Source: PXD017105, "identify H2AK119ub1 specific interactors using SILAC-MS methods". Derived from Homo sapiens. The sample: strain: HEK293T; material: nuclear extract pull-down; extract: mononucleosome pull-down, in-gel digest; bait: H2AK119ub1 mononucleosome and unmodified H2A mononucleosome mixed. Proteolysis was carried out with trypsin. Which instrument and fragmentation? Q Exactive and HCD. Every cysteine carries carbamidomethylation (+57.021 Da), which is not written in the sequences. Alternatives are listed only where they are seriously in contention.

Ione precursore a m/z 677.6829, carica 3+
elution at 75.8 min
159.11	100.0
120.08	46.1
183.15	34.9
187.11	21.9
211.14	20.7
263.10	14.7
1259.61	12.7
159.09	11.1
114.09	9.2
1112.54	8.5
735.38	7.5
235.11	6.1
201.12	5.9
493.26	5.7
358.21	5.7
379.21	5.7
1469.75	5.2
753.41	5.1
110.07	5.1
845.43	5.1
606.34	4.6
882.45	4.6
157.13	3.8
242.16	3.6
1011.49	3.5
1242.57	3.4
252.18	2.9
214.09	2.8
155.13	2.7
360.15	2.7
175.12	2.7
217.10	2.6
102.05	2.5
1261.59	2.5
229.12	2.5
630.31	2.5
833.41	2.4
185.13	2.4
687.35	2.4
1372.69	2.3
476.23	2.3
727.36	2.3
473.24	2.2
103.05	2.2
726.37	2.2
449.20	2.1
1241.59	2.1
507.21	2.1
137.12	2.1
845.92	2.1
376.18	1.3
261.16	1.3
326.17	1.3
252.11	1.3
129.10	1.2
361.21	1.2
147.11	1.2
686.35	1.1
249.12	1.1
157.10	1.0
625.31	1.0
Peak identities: 155.13: y(1); 242.16: y(2); 379.21: y(3); 493.26: y(4); 606.34: y(5); 753.41: y(6); 882.45: y(7); 1011.49: y(8); 1112.54: y(9); 1259.61: y(10); 630.31: y(10)^2; 1372.69: y(11); 1469.75: y(12); 735.38: y(12)^2; 187.11: b(2); 449.20: b(4); 137.12: y(1)-H2O; 361.21: y(3)-H2O; 476.23: y(4)-NH3; 1241.59: y(10)-H2O; 1242.57: y(10)-NH3; 726.37: y(12)-H2O^2; 159.11: a(2); 183.15: internal IP-CO; 201.12: internal DI-CO; 211.14: internal IP; 229.12: internal DI; 235.11: internal FD-CO; 249.12: internal FT; 252.11: internal NH; 261.16: internal IF; 263.10: internal FD; 326.17: internal DIP; 358.21: internal PIF; 376.18: internal FDI; 473.24: internal FDIP; 507.21: internal FTEE; 102.05: immonium E; 110.07: immonium H; 120.08: immonium F
Suggested sequence: SVFDIPIFTEEFLNHSK(+8)
Confidence: firm
Alternatives: none
Mods: a heavy SILAC label on K17
Calculated monoisotopic mass: 2030.0240 Da
Precursor mass error: +1.4 ppm
Share of listed intensity explained: 85%
Bonds covered: 14 of 16
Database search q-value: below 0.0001
Source protein: High mobility group protein 20A (HMG20A, Q9NP66)
Residues: 214-230
Species: Homo sapiens
Observed mass: 2030.027 Da
Order not fixed by the main ion series: S1-V2, F3-D4